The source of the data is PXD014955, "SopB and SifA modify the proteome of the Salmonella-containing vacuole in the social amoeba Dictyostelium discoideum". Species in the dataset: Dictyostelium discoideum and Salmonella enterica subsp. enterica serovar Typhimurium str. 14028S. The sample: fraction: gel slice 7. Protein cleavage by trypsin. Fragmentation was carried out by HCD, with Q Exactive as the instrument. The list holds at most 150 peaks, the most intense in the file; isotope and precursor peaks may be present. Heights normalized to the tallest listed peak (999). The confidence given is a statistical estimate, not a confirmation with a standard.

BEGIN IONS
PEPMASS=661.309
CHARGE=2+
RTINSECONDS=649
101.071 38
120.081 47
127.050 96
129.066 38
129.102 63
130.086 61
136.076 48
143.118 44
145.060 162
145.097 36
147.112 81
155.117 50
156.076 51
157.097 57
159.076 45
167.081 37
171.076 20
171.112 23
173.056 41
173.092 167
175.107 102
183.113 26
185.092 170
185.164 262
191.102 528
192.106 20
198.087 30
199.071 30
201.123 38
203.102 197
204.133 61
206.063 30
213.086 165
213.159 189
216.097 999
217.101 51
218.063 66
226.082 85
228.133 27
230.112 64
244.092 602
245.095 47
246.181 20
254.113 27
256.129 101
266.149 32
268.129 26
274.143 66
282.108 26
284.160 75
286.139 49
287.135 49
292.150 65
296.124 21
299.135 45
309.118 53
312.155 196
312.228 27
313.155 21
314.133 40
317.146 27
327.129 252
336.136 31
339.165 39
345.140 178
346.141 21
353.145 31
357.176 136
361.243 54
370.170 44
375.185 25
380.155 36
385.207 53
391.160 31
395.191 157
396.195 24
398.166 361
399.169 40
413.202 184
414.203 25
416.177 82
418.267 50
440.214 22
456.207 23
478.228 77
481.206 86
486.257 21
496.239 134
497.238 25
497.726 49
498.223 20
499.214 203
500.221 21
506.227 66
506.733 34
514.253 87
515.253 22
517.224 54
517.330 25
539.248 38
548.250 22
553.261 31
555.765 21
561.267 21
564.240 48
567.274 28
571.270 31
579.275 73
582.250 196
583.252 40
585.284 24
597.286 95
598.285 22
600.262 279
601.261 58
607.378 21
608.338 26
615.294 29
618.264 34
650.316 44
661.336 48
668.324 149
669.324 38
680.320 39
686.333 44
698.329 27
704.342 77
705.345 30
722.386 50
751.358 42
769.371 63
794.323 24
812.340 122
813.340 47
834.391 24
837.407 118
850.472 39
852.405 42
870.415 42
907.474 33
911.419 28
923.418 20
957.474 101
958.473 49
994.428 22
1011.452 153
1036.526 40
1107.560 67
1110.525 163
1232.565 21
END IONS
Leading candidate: (cam)-DATATTPDVTTTA
Chance of being right: 0.85
Lower-ranked matches: none close
Mods: carbamidomethylation on the N-terminus | Theoretical neutral mass: 1320.6045 Da | Explained intensity: 51% | Bonds covered: 9 of 12 | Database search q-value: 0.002 | Taxon: Dictyostelium discoideum | Observed mass: 1320.603 Da
Peak identities: y2 = 191.10, y3 = 292.15, y7 = 704.34, b1 = 173.06, b2 = 244.09, b3 = 345.14, b4 = 416.18, b5 = 517.22, b12 = 1232.57, y2-H2O = 173.09, y4-H2O = 375.19, y7-H2O = 686.33, b2-H2O = 226.08, b3-H2O = 327.13, b4-H2O = 398.17, b5-H2O = 499.21, b6-H2O = 600.26, b8-H2O = 812.34, a1 = 145.06, a2 = 216.10, a3 = 317.15, internal TT-CO = 175.11, internal VT-H2O = 183.11, internal PD-CO = 185.09, internal VT = 201.12, internal TT = 203.10, internal PD = 213.09, internal TPD-H2O = 296.12, internal PDV = 312.16, internal TPD = 314.13, internal TPDV = 413.20, internal PDVTT = 514.25, internal PDVTTT = 615.29, y2 13C = 192.11, a2 13C = 217.10, b2 13C = 245.10, internal PDV 13C = 313.16, b3 13C = 346.14, b4-H2O 13C = 399.17, internal TPDV 13C = 414.20, b5-H2O 13C = 500.22, internal PDVTT 13C = 515.25, b6-H2O 13C = 601.26, y7 13C = 705.35, b8-H2O 13C = 813.34